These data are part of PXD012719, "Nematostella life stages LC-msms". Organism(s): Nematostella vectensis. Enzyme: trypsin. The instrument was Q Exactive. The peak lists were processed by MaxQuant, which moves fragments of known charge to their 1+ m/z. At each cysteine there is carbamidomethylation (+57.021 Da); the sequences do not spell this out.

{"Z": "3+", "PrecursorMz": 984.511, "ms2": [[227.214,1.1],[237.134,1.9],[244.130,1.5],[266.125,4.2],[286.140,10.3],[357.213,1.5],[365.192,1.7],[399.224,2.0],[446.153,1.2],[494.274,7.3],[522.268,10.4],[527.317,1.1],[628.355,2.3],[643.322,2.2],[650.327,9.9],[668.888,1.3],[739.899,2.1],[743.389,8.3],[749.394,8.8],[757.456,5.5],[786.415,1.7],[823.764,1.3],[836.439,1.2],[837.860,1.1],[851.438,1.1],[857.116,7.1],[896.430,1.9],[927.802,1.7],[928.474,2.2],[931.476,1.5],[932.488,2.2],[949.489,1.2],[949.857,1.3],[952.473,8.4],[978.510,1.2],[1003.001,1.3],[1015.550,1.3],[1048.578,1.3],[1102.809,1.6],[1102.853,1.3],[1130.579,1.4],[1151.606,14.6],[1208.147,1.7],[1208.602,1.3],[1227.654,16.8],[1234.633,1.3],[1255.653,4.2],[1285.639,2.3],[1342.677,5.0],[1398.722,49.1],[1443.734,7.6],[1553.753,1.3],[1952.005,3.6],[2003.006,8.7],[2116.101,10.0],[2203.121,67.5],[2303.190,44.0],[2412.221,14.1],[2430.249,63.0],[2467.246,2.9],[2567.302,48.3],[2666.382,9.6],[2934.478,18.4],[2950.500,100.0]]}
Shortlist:
- GIDVHQVSLVINYDLPSNRENYIHR (0.90)
Modified residues: none
Theoretical neutral mass: 2950.5050 Da
Matched intensity: 58%
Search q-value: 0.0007
Protein's organism: Nematostella vectensis
Neutral mass: 2950.511 Da
Residues whose order the peaks leave open: G1-I2, I11-D14, P16-R25
Fragment assignments: 237.134 (VH internal) | 266.125 (HQ internal) | 286.140 (b3) | 365.192 (VHQ internal) | 494.274 (a5) | 522.268 (b5) | 643.322 (y10(2+)) | 650.327 (b6) | 749.394 (b7) | 927.802 (y23(3+)) | 932.488 (b9-NH3) | 952.473 (y15(2+)) | 978.510 (p-H2O(3+)) | 1048.578 (b10) | 1151.606 (y19(2+)) | 1285.639 (y10) | 1398.722 (y11) | 2003.006 (y16) | 2116.101 (y17) | 2203.121 (y18) | 2412.221 (y20-H2O) | 2430.249 (y20) | 2567.302 (y21) | 2666.382 (y22)